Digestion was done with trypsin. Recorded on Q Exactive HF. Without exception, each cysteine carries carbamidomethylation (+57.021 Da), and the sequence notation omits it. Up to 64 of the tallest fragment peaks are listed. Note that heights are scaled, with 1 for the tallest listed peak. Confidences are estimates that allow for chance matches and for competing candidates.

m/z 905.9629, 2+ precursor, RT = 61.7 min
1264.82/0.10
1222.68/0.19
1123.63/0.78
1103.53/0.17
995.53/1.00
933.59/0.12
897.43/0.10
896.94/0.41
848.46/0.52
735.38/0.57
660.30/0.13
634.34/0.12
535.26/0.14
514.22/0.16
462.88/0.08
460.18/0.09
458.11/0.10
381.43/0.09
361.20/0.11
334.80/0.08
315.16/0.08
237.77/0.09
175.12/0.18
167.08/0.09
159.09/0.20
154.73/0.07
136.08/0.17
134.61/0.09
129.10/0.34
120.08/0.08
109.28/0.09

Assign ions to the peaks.
  175.12 y1 +R
  535.26 y4 +LCS
  634.34 y5 +V
  735.38 y6 +T
  848.46 y7 +L
  995.53 y8 +F
  1123.63 y9 +K
  1222.68 y10 +V
  460.18 b4
  120.08 immonium F
  159.09 immonium W

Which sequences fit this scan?
WGTDEVKFLTVLCSR
Posterior probability: 0.99

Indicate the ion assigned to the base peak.
m/z 995.53 is due to y8, that is, the last 8 residues (FLTVLCSR), charge 1+.

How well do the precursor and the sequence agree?
That is an error of +1.6 ppm, since the calculated m/z is 905.9615.

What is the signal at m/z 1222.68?
The peak at m/z 1222.68 is the ion y10, which here means the last 10 residues (VKFLTVLCSR), charge 1+.